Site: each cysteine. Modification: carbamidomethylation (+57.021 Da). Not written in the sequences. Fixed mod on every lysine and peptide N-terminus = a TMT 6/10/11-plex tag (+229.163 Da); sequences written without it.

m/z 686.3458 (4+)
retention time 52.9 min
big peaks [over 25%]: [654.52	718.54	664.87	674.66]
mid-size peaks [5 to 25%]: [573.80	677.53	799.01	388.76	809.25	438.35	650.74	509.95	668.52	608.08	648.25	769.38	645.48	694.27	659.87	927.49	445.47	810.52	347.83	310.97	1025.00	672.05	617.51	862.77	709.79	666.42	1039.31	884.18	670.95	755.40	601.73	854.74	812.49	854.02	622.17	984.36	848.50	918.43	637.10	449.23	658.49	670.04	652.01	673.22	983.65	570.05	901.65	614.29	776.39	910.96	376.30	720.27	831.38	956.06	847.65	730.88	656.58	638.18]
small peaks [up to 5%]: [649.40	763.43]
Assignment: AHPLQLEQSSDPSNSIDGPDHLR
How sure: near certain
PTMs: only the fixed ones; Molecular formula: C113[13C]4H185N34[15N]O41; Error: -1.1 ppm; Matched intensity: 50%; Bonds covered: 13 of 22; Source protein: Trafficking protein particle complex subunit 8 (TRAPPC8, Q9Y2L5); Position in protein: 297-319; Order taken from the database: A1-H2, P3-L4, S10-D11, P12-S13, N14-S15, P19-R23
Peak identities:
mz,ion
654.52,y12^2+
718.54,b11^2+
573.80,b8^2+
799.01,y15^2+
388.76,b5^2+
809.25,y7
438.35,b2
509.95,b7^2+
648.25,b4
694.27,y6
927.49,y17^2+
445.47,b6^2+
810.52,b13^2+
347.83,y6^2+
1025.00,b17^2+
617.51,b9^2+
862.77,y16^2+
755.40,y14^2+
984.36,y18^2+
637.10,y5
776.39,b5
910.96,b15^2+
649.40,b4 M+1

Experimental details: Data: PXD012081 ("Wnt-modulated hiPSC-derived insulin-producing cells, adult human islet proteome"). The biological source of the sample is Homo sapiens. The study tests whether modulating Wnt signalling (WNT3A, WNT4, WNT5A, WNT5B, WNT5A plus WNT5B, or the tankyrase inhibitor G007-LK) helps hiPSC-derived stage 7 insulin-producing cells mature toward adult human islets. Cells from three hiPSC lines at stages S6, S7 day 7, S7 day 14 and Wnt-modulated S7 cells, together with pooled adult human islets, were compared by TMT 11-plex global proteomics. Each LC-MS run is one basic-pH fraction of a multiplexed pool, so each run holds all conditions. Conditions of this sample: run type: fraction series; material: hiPSC-derived pancreatic endocrine cells and adult pancreatic islets (mixed in TMT pool); extract: basic pH reversed-phase peptide fraction. Peptides were produced with trypsin as the protease. For these measurements the instrument was Orbitrap Fusion and fragmentation was done by CID. MS2 resolution: low (0.5 m/z tolerance).